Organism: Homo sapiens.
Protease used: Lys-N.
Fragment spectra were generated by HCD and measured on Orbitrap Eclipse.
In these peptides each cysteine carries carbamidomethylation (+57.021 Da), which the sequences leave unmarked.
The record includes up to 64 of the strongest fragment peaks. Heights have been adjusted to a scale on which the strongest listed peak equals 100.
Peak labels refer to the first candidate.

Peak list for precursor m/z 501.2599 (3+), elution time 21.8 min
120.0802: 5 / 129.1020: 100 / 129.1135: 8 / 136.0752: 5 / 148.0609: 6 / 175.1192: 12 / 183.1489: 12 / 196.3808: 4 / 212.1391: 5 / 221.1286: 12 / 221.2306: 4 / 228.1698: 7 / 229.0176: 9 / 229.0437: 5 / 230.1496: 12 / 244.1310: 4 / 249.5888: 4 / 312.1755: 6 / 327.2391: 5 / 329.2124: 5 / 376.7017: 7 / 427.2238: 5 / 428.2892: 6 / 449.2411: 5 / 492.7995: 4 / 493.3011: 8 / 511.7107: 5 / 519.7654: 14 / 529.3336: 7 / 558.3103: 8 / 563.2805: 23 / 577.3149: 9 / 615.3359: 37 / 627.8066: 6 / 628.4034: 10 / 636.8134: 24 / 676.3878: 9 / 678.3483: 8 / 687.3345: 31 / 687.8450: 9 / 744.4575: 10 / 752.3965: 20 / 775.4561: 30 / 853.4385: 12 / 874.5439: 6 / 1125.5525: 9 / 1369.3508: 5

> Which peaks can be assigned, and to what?
* 175.12 = y1 +R
* 312.18 = y2 +H
* 558.31 = y4 +FV
* 615.34 = y5 +G
* 752.40 = y6 +H
* 376.70 = y6^2
* 853.44 = y7 +T
* 427.22 = y7^2
* 519.77 = y9^2 +GQ
* 1125.55 = y10 +S
* 563.28 = y10^2
* 636.81 = y11^2 +F
* 687.33 = y12^2 +T
* 230.15 = b2 +KT
* 627.81 = y11-H2O^2
* 212.14 = b2-H2O
* 120.08 = imm. F
* 129.11 = imm. R

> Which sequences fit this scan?
KTFSGQTHGFVHR, near certain

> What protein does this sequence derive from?
Carboxymethylenebutenolidase homolog (CMBL, Q96DG6), residues 205 to 217.

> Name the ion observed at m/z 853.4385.
At m/z 853.4385: y7, corresponding to the last 7 residues (THGFVHR), charge 1+.

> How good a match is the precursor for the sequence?
The theoretical value, m/z 501.2601, yields a relative error of -0.5 ppm.

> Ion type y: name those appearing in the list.
y1, y2, y4, y5, y6, y7, y9, y10, y11 and y12.